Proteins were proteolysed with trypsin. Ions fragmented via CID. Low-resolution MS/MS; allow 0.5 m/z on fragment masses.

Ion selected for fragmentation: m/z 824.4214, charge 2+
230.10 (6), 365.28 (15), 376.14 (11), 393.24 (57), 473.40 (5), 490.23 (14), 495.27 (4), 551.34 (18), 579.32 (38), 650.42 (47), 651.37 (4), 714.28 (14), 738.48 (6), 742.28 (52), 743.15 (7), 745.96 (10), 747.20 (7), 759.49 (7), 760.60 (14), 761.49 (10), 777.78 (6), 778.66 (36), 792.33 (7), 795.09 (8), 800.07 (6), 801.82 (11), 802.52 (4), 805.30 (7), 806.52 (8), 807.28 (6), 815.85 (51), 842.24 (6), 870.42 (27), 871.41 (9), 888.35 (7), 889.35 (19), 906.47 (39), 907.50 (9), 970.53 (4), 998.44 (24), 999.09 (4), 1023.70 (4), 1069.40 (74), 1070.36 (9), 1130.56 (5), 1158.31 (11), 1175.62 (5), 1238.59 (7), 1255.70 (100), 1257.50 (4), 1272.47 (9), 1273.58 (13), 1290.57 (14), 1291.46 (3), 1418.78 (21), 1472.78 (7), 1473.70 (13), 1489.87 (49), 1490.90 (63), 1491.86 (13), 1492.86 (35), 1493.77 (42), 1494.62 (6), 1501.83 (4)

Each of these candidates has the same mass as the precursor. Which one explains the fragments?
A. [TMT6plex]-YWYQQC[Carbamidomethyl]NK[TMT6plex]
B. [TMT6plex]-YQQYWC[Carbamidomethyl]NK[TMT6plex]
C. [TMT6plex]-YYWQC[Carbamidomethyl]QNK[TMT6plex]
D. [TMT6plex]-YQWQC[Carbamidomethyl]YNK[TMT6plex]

[TMT6plex]-YWYQQC[Carbamidomethyl]NK[TMT6plex], choice A. Counting the matched b and y ions gives 14 for A, 9 for B, 10 for C and 6 for D.

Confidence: very high
Interpreted peaks:
365.28	a1
376.14	y1
393.24	b1
473.40	y2-17
490.23	y2
551.34	a2
579.32	b2
650.42	y3
651.37	y3 13C
714.28	a3
742.28	b3
743.15	b3 13C
778.66	y4
815.85	precursor-18^2
870.42	b4
871.41	b4 13C
889.35	y5-17
906.47	y5
907.50	y5 13C
970.53	a5
998.44	b5
1069.40	y6
1070.36	y6 13C
1130.56	a6
1158.31	b6
1238.59	y7-17
1255.70	y7
1272.47	b7